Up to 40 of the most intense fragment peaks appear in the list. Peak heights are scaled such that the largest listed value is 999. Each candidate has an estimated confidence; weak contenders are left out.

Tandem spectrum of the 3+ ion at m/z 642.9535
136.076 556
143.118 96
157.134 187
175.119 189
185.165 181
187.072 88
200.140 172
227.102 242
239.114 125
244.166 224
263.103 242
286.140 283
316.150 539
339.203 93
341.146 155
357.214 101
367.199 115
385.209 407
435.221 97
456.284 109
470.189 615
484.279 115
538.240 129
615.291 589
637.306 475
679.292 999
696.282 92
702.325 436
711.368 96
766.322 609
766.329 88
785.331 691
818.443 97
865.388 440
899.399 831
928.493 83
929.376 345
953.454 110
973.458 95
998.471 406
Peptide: THNQGVFDVYSPEM[+15.9949]MR (50%) / THNQGVFDVYSPEMM[+15.9949]R (50%)
The doubt is over which residue is modified.
Peak annotations (top candidate): y1 at 175.12 | y3^2 at 227.10 | y5 at 679.29 | y6 at 766.32 | b2 at 239.11 | b5 at 538.24 | b6 at 637.31 | b8 at 899.40 | b9 at 998.47 | y5-64 at 615.29 | y6-64 at 702.33 | y7-64 at 865.39 | int. FD at 263.10 | imm. Y at 136.08

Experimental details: In terms of species, the sample is from Enterobacter cloacae. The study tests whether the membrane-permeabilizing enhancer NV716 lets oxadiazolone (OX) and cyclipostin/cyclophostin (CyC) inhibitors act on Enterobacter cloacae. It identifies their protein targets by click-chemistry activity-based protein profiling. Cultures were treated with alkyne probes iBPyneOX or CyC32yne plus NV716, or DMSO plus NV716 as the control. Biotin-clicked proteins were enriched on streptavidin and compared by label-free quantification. Sample details: strain: ATCC 23355; material: cell lysate; extract: streptavidin enrichment of click-labelled proteins. Proteolysis: trypsin. Measured on Q Exactive Plus. Peaks come from MaxQuant's processed lists, in which most multiply charged fragments are given as 1+.